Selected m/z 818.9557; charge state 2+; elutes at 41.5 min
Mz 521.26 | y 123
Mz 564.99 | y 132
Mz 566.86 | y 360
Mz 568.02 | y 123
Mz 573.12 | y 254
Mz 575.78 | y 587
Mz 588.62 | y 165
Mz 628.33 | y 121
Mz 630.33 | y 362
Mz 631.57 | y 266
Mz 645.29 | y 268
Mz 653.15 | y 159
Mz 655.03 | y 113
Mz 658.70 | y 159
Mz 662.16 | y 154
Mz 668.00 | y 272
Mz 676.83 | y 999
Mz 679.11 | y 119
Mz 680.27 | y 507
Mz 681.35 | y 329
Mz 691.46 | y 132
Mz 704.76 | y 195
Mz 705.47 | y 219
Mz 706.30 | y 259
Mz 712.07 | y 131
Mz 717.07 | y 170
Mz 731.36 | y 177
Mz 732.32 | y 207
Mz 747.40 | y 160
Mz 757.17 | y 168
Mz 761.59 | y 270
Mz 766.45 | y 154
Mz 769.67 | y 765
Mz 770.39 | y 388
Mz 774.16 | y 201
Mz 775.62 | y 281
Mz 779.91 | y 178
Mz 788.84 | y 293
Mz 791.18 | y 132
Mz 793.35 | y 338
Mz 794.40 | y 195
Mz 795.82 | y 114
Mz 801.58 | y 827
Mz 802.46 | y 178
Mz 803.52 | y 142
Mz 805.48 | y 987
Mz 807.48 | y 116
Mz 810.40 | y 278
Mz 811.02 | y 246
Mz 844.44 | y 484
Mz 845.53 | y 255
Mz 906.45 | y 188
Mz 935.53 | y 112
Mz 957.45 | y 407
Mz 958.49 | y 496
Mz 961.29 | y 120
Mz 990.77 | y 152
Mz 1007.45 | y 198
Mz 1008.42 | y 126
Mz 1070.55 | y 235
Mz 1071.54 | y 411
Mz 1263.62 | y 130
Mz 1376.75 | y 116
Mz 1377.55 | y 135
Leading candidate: VENSHIILTGAGALNK [tentative]; VENSHLILTGAGALNK [tentative]
The sequence fits with Ile and with Leu.
Measured neutral mass: 1635.897 Da
Explained peaks for the leading candidate: 630.33 y7 | 731.36 y8 | 844.44 y9 | 957.45 y10 | 1070.55 y11 | 769.67 y15^2 | 680.27 b6 | 793.35 b7 | 906.45 b8 | 1007.45 b9 | 1263.62 b13 | 1376.75 b14 | 794.40 b7+i | 845.53 y9+i | 1008.42 b9+i

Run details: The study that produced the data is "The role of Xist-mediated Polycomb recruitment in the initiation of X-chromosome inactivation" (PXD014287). Sample organism: Mus musculus. Recorded for this sample: strain: male embryonic stem cells, Xist-TetOP; material: differentiating embryonic stem cells; treatment: doxycycline (Xist induction); dose: 1.5 µg/ml; time: day 3 of differentiation; medium: LIF withdrawal differentiation medium (DMEM, 10% FBS); extract: Xist ChIRP pull-down, SDS-PAGE separated. The protease here was trypsin. Acquisition was done on LTQ Orbitrap Velos. Fragments were measured at unit resolution, so match them within 0.5 m/z.